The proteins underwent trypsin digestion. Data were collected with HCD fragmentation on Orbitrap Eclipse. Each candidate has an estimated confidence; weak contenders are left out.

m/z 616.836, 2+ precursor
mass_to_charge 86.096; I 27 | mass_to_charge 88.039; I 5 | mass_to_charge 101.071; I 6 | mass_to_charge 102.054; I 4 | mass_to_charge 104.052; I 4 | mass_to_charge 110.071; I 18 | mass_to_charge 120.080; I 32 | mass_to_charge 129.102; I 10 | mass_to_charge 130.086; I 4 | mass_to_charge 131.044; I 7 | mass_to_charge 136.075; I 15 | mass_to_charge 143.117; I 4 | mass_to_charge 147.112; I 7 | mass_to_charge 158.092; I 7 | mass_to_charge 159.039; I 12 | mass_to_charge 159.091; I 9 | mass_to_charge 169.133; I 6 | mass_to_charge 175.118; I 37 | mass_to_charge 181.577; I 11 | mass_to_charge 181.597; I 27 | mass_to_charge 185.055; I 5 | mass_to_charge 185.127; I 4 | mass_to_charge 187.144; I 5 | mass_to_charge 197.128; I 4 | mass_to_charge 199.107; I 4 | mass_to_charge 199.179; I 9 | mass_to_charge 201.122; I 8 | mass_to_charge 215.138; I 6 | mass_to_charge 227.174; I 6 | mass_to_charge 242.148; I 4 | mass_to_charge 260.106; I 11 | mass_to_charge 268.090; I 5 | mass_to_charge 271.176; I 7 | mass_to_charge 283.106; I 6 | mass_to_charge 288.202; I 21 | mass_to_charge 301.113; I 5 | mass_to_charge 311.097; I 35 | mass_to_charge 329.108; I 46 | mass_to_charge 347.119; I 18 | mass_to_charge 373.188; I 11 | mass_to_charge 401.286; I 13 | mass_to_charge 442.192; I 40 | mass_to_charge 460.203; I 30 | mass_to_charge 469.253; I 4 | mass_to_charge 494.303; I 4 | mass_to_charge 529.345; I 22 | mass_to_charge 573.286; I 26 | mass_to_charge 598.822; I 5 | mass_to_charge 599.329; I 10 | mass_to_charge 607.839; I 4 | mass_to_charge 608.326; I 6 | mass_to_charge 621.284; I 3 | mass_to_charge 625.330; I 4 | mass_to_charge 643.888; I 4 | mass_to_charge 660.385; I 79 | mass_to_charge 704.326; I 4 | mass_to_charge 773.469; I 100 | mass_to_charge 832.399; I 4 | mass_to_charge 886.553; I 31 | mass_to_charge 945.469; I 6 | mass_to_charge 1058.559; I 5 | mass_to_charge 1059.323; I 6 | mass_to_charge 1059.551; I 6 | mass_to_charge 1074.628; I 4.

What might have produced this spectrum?
- QLM(ox)EVSQLLR (confidence 0.98)

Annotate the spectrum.
y1 at 175.118, y2 at 288.202, y3 at 401.286, y4 at 529.345, b2 at 242.148, b6 at 704.326, b8 at 945.469, b9 at 1058.559, y1-NH3 at 158.092, y2-NH3 at 271.176, a1 at 101.071, precursor-NH3(2+) at 608.326, imm L/I at 86.096, imm E at 102.054, imm M at 104.052

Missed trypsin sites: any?
Count: 0.